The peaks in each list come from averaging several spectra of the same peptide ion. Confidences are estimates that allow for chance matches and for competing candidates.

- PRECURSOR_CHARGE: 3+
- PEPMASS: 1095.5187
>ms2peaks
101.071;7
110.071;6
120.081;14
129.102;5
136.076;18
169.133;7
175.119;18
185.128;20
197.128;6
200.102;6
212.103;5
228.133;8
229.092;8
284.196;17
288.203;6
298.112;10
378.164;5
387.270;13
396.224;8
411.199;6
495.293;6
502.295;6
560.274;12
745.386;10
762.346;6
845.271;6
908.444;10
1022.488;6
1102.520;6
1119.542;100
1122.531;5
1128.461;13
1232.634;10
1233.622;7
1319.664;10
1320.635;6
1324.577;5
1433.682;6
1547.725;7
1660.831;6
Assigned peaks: 1119.542 y9 | 185.128 b2 | 136.076 imm(Y) | 175.119 y1 | 284.196 b3 | 120.081 imm(F) | 1128.461 b10 | 387.270 y3 | 560.274 y9^2+ | 1319.664 y11 | 1232.634 y10 | 745.386 y6 | 908.444 y7 | 228.133 internal VQ | 396.224 internal PVQA | 169.133 internal PV-CO | 101.071 imm(Q) | 1233.622 y10 isotope | 200.102 internal QA | 1102.520 y9-NH3 | 1022.488 y8 | 197.128 internal PV | 288.203 y2 | 495.293 internal PVQAV | 502.295 y4 | 212.103 internal PN | 1324.577 b12 | 378.164 internal VYD
First choice: LAVYDGSC(cam)FDPVQAVIN(deam)N(deam)SLPNYNEDVLR 0.98
Modified residues: carbamidomethylation on C8, deamidation on N17 and deamidation on N18
Chemical formula: C144H218N36O50S
Bond coverage: 14 of 28

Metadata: Sample source (organism): Escherichia coli. For these spectra the fragmentation method was HCD.